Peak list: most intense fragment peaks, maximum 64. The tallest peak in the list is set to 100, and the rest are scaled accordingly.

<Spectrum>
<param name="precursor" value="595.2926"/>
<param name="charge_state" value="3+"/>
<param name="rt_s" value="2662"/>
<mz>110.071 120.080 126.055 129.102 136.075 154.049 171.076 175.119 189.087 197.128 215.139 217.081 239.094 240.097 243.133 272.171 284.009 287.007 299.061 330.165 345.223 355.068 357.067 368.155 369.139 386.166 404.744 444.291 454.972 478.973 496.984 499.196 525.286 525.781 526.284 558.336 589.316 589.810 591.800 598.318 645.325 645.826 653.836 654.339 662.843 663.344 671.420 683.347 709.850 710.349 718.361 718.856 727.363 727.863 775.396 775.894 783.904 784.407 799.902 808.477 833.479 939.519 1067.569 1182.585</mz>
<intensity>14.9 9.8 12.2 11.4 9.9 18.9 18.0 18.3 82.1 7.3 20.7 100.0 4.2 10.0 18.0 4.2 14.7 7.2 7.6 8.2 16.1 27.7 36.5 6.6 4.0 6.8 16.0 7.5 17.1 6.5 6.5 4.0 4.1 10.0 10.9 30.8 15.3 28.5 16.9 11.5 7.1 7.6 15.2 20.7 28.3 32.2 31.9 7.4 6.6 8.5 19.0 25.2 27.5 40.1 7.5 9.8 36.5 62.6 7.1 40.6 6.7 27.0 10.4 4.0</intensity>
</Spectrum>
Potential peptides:
1. SELEEQQMHLNVGLR with an M+1 precursor (confidence 80%)
2. SELEEQ[+0.9840]QMHLNVGLR (confidence 10%)
A deamidated peptide is hard to tell from a heavier isotope of the unmodified one.
Source protein: Cytoplasmic dynein 1 heavy chain 1 (DYNC1H1, Q14204); Organism: Homo sapiens
Fragment annotation (best match):
175.119 → y1
345.223 → y3
444.291 → y4
558.336 → y5
671.420 → y6
808.477 → y7
404.744 → y7++
939.519 → y8
1067.569 → y9
598.318 → y10++
662.843 → y11++
727.363 → y12++
783.904 → y13++
217.081 → b2
330.165 → b3
525.781 → y9-NH3++
589.810 → y10-NH3++
653.836 → y11-H2O++
718.361 → y12-H2O++
718.856 → y12-NH3++
775.396 → y13-NH3++
189.087 → a2
215.139 → int EL-CO
243.133 → int EL
368.155 → int EQQ-H2O
386.166 → int EQQ
110.071 → H immonium
526.284 → y9-NH3++ isotope
654.339 → y11-H2O++ isotope
663.344 → y11++ isotope
727.863 → y12++ isotope
775.894 → y13-NH3++ isotope
784.407 → y13++ isotope

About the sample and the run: Taxon: Homo sapiens. The digest was prepared with trypsin. Spectra were acquired by HCD fragmentation.